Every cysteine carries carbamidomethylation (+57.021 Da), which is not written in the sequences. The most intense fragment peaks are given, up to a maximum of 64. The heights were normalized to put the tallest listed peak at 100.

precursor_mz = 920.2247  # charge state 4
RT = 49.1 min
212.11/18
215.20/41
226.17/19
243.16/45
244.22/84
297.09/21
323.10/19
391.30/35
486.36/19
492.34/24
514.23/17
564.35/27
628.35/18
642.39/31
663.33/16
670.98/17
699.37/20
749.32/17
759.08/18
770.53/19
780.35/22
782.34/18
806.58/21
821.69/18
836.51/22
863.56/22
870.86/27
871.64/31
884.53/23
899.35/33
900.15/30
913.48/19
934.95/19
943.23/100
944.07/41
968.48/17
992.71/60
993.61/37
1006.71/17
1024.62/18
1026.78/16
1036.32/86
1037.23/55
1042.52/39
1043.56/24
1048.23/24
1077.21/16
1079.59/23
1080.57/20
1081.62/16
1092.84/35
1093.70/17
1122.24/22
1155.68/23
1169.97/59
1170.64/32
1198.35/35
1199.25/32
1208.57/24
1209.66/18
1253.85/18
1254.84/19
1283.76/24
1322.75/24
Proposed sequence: IEGDVKGGQTGLQGPGLSVSGPQGHLESESGKVTFPK
Match confidence: secure
Competing matches: none
PTMs: none | Calculated mass: 3676.8697 Da | Share of listed intensity explained: 54% | From protein: AHNAK nucleoprotein (Ahnak, E9Q616) | Position in protein: 5397-5433 | Protein's organism: Mus musculus
Matched peaks:
- a2, 215.20
- y2-H2O or b2-NH3, 226.17
- b2, 243.16
- y2, 244.22
- y3, 391.30
- y4, 492.34
- b5, 514.23
- b6, 642.39
- b14++, 670.98
- b7, 699.37
- y8, 863.56
- b9, 884.53
- y18++, 943.23
- b10-NH3 or b30+++, 968.48
- y19++ or y9, 992.71
- y20++, 1036.32
- b11, 1042.52
- b11 13C, 1043.56
- y10, 1079.59
- y10 13C, 1080.57
- y21++, 1092.84
- b12, 1155.68
- y23++, 1169.97
- y24++, 1198.35
- y11, 1208.57
- y11 13C, 1209.66
- b13, 1283.76
- b14-H2O, 1322.75

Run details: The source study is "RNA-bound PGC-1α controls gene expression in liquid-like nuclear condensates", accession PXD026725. Biological source: Mus musculus. Protease used: trypsin. Fragment masses are of low resolution, good to about 0.5 m/z.